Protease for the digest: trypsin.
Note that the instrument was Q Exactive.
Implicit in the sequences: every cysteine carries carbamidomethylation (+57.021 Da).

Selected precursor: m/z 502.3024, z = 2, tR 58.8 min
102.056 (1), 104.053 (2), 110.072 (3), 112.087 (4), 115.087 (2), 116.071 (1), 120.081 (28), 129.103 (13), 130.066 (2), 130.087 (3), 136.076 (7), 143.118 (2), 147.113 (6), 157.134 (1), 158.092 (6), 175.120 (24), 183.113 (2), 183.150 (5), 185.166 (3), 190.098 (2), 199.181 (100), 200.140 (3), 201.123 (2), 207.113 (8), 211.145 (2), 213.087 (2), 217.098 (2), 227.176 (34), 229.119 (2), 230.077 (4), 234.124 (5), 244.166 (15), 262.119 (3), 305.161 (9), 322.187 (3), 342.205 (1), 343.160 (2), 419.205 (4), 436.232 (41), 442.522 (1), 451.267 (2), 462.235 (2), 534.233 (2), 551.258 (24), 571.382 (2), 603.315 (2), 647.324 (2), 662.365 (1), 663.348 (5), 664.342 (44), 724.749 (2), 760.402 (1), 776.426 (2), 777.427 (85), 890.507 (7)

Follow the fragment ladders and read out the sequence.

Precursor m/z = 502.3024, charge = 2+, neutral mass = 1002.590 Da.

Series: y; read from: C-terminus; start: water plus a proton (19.018):
y1 175.120: +156.102 = R
y2 322.187: +147.067 = F
y3 436.232: +114.045 = N
y4 551.258: +115.026 = D
y5 664.342: +113.084 = L/I
y6 777.427: +113.085 = L/I
y7 890.507: +113.080 = L/I
Final y -> MH+: 113.09 = L/I

Matched peptide: LIILDNFR. Calculated mass: 1002.586 Da. Caveat: nothing in these steps tells L from I.

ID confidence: almost certain, 99%
Peak labels: 175.120: y_1, 322.187: y_2, 436.232: y_3, 551.258: y_4, 664.342: y_5, 777.427: y_6, 890.507: y_7, 227.176: b_2, 158.092: y_1-NH3, 305.161: y_2-NH3, 419.205: y_3-NH3, 534.233: y_4-NH3, 760.402: y_6-NH3, 199.181: a_2, 201.123: internal LD-CO, 229.119: internal LD, 230.077: internal DN, 234.124: internal NF-CO, 262.119: internal NF, 342.205: internal ILD, 343.160: internal LDN, 112.087: R-NH3 immonium, 120.081: F immonium